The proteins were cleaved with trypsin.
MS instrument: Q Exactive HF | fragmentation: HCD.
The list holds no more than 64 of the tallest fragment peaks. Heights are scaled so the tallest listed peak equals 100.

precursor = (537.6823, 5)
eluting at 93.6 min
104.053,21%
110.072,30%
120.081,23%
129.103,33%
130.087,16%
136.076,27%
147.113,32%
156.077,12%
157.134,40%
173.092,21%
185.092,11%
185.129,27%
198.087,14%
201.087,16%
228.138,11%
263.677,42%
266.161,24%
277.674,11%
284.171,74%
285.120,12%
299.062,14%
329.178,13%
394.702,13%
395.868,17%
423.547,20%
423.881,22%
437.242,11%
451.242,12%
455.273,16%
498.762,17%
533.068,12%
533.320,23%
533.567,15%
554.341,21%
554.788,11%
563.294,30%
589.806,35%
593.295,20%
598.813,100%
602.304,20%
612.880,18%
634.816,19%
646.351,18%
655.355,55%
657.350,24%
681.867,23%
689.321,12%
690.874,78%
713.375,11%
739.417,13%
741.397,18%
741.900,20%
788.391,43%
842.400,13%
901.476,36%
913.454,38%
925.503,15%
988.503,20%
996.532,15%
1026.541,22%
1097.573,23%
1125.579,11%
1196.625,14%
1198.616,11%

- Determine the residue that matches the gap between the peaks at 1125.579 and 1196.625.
  The residue matching the gap of 71.046 is alanine (A), residue mass 71.037.

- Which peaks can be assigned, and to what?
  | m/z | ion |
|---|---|
| 147.113 | y1 +K |
| 284.171 | y2 +H |
| 739.417 | y6 |
| 925.503 | y7 +W |
| 996.532 | y8 +A |
| 1125.579 | y9 +E |
| 563.294 | y9 2+ |
| 1196.625 | y10 +A |
| 598.813 | y10 2+ |
| 655.355 | y11 2+ +I |
| 437.242 | y11 3+ |
| 690.874 | y12 2+ +A |
| 741.397 | y13 2+ +T |
| 455.273 | b4 |
| 554.341 | b5 +V |
| 277.674 | b5 2+ |
| 657.350 | b6 +C |
| 329.178 | b6 2+ |
| 788.391 | b7 +M |
| 394.702 | b7 2+ |
| 901.476 | b8 +L |
| 451.242 | b8 2+ |
| 988.503 | b9 +S |
| 602.304 | b11 2+ +NT |
| 129.103 | y1-H2O |
| 130.087 | y1-NH3 |
| 266.161 | y2-H2O |
| 589.806 | y10-H2O 2+ |
| 646.351 | y11-H2O 2+ |
| 681.867 | y12-H2O 2+ |
| 593.295 | b11-H2O 2+ |
| 157.134 | int AI-CO |
| 173.092 | int TA |
| 185.129 | int AI |
| 201.087 | int AE |
| 104.053 | immonium M |
| 110.072 | immonium H |
| 741.900 | y13 2+ iso1 |

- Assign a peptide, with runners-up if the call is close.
  VQRAVCMLSNTTAIAEAWARLDHK
Probability: 0.99

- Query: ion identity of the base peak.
  At m/z 598.813: y10 2+, corresponding to the last 10 residues (AEAWARLDHK), charge 2+.

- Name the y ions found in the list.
  y1, y2, y6, y7, y8, y9, y10, y11, y12 and y13.

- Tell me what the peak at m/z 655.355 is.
  m/z 655.355 is y11 2+: the last 11 residues (IAEAWARLDHK), charge 2+.